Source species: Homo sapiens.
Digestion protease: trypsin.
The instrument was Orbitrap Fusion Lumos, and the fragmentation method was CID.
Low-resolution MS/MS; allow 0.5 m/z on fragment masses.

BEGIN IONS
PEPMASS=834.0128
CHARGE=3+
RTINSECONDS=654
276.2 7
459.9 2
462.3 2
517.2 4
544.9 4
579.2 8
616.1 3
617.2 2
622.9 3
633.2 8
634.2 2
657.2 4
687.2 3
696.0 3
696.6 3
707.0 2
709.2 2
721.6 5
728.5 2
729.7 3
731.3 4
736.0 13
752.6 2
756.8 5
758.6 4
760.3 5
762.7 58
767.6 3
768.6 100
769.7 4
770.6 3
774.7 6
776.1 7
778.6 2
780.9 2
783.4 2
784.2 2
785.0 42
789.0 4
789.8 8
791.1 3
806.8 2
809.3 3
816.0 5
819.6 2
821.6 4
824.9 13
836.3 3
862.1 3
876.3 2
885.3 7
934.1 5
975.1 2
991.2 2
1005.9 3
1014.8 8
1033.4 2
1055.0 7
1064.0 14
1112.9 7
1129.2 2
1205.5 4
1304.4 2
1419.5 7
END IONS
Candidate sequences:
- [TMT6plex]-EEENK[TMT6plex]SS[Phospho]S[Phospho]EGGDAGNDTR, weak, 55%
- [TMT6plex]-EEENK[TMT6plex]S[Phospho]S[Phospho]SEGGDAGNDTR, very weak, 35%
- [TMT6plex]-EEENK[TMT6plex]S[Phospho]SS[Phospho]EGGDAGNDTR, very weak, 10%
Neutral mass: 2499.017 Da
Peak labels (best match): 276.2: y2+; 633.2: y6+; 544.9: b5++; 1112.9: b16++; 836.3: y14-H3PO4++; 1064.0: b16-H3PO4++; 579.2: b6-H2O++ or y11++; 634.2: y6+ M+1